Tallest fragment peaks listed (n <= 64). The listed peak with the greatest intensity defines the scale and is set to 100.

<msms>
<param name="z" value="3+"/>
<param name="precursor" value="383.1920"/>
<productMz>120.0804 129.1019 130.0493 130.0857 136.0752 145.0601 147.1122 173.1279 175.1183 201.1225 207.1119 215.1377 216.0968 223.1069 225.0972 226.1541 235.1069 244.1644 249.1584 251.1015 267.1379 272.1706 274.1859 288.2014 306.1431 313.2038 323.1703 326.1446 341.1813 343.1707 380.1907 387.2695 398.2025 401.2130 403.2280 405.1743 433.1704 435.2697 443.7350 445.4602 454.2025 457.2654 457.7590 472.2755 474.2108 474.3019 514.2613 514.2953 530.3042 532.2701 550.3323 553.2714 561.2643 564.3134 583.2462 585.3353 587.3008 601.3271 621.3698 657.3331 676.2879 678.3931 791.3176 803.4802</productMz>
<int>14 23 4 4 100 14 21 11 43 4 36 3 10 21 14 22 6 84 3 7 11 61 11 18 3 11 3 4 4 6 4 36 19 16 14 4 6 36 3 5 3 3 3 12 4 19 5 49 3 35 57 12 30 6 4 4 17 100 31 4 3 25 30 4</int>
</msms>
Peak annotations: 129.1019: y_1-H2O+, 130.0857: y_1-NH3+, 136.0752: immonium Y, 147.1122: y_1+, 226.1541: b_2+, 244.1644: y_2+, 323.1703: b_3-H2O+, 341.1813: b_3+, 380.1907: b_4-H2O+, 398.2025: b_4+, 433.1704: PDGY internal, 472.2755: y_4+, 561.2643: b_5+, 587.3008: y_5+, 676.2879: b_6+, 791.3176: b_7+
Peptide call: KPDGYDDIPK, probability 0.99
Elemental formula: C51H78N12O18
Precursor error: -1.3 ppm
Matched intensity: 32%
Cleavages seen: 8 of 9
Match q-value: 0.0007

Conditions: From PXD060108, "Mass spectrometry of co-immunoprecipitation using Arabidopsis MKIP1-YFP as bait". The sample material stems from Arabidopsis thaliana. Sample conditions: strain: Col-0; extract: anti-YFP co-immunoprecipitate. The peptides come from proteins digested with trypsin. Acquisition instrument: Q Exactive. Fragment peaks have been charge-reduced to 1+ wherever their charge could be determined.